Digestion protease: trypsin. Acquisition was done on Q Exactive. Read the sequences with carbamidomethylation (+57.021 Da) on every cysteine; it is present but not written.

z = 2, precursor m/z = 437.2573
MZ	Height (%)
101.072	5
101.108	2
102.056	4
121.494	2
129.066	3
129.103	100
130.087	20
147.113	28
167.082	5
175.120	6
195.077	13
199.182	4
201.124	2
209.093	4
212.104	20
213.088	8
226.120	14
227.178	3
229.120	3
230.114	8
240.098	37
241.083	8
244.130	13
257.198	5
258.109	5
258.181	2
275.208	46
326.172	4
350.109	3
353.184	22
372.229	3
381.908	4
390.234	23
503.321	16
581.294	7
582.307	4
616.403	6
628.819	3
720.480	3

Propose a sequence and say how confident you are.
QEIIDKK - confident

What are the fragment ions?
{"a1": 101.072, "imm. K": 101.108, "imm. E": 102.056, "y1-H2O": 129.103, "y1-NH3": 130.087, "y1": 147.113, "internal ID-CO": 201.124, "internal ID": 229.120, "a2": 230.114, "b2-H2O": 240.098, "b2-NH3": 241.083, "internal DK": 244.130, "y2-H2O": 257.198, "b2": 258.109, "y2-NH3": 258.181, "y2": 275.208, "b3-H2O": 353.184, "y3-H2O": 372.229, "y3": 390.234, "y4": 503.321, "b5-H2O": 581.294, "y5": 616.403}

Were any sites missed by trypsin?
The count is 1, after K6.

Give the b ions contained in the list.
b2.